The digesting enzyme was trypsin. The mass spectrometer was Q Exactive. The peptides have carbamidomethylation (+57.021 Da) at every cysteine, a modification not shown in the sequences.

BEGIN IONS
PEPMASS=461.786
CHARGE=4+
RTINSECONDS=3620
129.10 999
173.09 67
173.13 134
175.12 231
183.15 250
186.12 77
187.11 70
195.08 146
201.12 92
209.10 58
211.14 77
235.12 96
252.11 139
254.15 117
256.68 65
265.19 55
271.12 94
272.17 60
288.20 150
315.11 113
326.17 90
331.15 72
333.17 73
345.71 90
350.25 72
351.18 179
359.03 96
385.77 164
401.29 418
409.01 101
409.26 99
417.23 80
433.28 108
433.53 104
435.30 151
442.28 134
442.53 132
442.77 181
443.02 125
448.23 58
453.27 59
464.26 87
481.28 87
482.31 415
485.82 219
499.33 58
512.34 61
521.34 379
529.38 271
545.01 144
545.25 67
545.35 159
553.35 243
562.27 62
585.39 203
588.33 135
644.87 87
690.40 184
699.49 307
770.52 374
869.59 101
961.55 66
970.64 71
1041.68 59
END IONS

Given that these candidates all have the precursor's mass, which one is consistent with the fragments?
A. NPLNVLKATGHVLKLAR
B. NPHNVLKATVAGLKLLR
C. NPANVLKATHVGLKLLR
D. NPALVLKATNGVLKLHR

Best fit: B
Matched fragment ions of the b and y series: 5 for A, 19 for B, 9 for C and 3 for D.

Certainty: confident
Explained peaks:
175.12	y1
288.20	y2
401.29	y3
529.38	y4
265.19	y4(2+)
699.49	y6
350.25	y6(2+)
770.52	y7
385.77	y7(2+)
869.59	y8
435.30	y8(2+)
970.64	y9
485.82	y9(2+)
1041.68	y10
521.34	y10(2+)
585.39	y11(2+)
499.33	y14(3+)
545.01	y15(3+)
409.01	y15(4+)
433.28	y16(4+)
562.27	b5
256.68	y4-17(2+)
195.08	b2-17
331.15	b3-18
545.25	b5-17
173.09	int AT
173.13	int TV-28
201.12	int TV
235.12	int PH
252.11	int HN
351.18	int HNV
448.23	int PHNV
464.26	int HNVL
409.26	y15(4+) M+1
433.53	y16(4+) M+1
545.35	y15(3+) M+1